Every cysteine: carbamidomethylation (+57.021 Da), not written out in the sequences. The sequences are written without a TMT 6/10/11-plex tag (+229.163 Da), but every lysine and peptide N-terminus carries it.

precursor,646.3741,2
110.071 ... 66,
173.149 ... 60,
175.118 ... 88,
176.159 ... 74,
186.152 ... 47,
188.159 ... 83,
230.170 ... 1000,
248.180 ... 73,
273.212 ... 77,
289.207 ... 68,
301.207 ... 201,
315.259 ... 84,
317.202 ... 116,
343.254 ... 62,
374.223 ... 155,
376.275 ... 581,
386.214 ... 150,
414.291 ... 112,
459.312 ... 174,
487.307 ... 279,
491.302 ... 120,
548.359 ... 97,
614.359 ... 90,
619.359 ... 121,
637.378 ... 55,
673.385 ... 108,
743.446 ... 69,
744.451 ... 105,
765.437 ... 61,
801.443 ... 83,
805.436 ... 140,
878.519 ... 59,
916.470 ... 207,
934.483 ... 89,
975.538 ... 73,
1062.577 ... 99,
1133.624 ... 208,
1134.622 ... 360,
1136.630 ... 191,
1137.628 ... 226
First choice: SGLWQDK [0.99]
Modified residues: only the fixed ones; Elemental formula: C53[13C]8H96N12[15N]2O16; Theoretical neutral mass: 1290.7338 Da; Error: -0.1 ppm; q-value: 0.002; Precursor neutral mass: 1290.734 Da; Peptide ends: one end was not made by the enzyme; Stretches of unproven order: none
Identified fragments: y1 376.275; y2 491.302; y3 619.359; y4 805.436; y6 975.538; b1 317.202; b2 374.223; b3 487.307; b4 673.385; b5 801.443; b6 916.470; a1 289.207; a3 459.312; tag ion 230.170

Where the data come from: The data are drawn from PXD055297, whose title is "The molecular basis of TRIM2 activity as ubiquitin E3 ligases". The study covers Homo sapiens and Mus musculus. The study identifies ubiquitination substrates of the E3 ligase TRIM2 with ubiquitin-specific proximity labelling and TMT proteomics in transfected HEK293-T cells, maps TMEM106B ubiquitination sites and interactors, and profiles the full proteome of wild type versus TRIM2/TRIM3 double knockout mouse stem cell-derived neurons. Experimental condition: method: TMT isobaric labelling, high pH reversed-phase fractionation, nanoLC-MS/MS DDA; fraction: fraction 3. Cleavage enzyme: trypsin. The fragmentation method was HCD.